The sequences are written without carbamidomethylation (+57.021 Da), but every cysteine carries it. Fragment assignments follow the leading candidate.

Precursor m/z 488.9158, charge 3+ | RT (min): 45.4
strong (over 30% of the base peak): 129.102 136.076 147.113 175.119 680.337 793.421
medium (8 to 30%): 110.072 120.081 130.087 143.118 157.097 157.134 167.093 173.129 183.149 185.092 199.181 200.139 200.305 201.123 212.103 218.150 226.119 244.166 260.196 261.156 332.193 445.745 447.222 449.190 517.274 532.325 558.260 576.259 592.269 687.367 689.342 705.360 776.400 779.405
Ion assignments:
- y1 +K, 147.113
- y2 +N, 261.156
- y3 +A, 332.193
- y4 +D, 447.222
- y5 +E, 576.259
- y6 +L, 689.342
- b5, 592.269
- b6 +L, 705.360
- b7 +A, 776.400
- y1-H2O, 129.102
- y1-NH3, 130.087
- y5-H2O, 558.260
- Imm-Y, 136.076
Proposed sequence: ANKYDLALEDANK - near certain
PTMs: none; Molecular formula: C63H101N17O23; Monoisotopic mass: 1463.7256 Da; Matched intensity: 40%; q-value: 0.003; Source protein: Mothers against decapentaplegic homolog (GEV33_003281, A0A8J6HRH8); Position in protein: 51-63; Species: Tenebrio molitor; Residues the ladder does not order: A1-D5

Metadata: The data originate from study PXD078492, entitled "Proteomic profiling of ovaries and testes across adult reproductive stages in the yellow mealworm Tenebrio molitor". Species: Tenebrio molitor. Gonad proteins digested to peptides; EASY-nLC 1200 with C18 trap and 15 cm analytical column, 120-min gradient, Q Exactive HF, data-dependent acquisition. The sample was digested using trypsin. The measurements used Q Exactive HF as the mass spectrometer and HCD for fragmentation.